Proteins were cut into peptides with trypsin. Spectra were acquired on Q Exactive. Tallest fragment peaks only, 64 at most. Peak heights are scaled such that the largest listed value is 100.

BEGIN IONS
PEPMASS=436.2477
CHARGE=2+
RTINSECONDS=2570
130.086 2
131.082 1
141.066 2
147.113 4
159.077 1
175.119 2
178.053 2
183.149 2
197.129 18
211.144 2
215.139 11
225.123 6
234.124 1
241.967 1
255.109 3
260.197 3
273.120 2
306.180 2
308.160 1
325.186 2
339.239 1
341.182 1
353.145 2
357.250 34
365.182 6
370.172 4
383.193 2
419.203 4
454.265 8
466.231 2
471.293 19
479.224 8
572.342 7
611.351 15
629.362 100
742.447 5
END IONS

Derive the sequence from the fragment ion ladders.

In neutral form, the 2+ precursor at m/z 436.2477 has a mass of 870.481 Da.

We read the y series from the C-terminus, starting from water plus a proton (19.018):
y1 147.113: +128.095 = K
y2 260.197: +113.084 = L/I
y3 357.250: +97.053 = P
y4 471.293: +114.043 = N
y5 572.342: +101.049 = T
y6 629.362: +57.020 = G
y7 742.447: +113.085 = L/I
MH+ minus the last y ion: 129.04 = E

The assignment is ELGTNPLK, and calculation gives its mass as 870.481 Da. The masses do not tell L from I, so that choice is not read from the ladders.

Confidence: very strong, 99%
Marked peaks:
y(1)-NH3 130.086
internal GT-CO 131.082
internal GT-H2O 141.066
y(1) 147.113
internal GT 159.077
internal PL-CO 183.149
internal PL 211.144
a(2) 215.139
b(2)-H2O 225.123
internal GTN-H2O 255.109
y(2) 260.197
internal GTN 273.120
y(6)-H2O²⁺ 306.180
internal NPL 325.186
y(3)-H2O 339.239
y(3) 357.250
internal GTNP 370.172
b(4)-H2O 383.193
y(4)-NH3 454.265
y(4) 471.293
y(5) 572.342
y(6)-H2O 611.351
y(6) 629.362
y(7) 742.447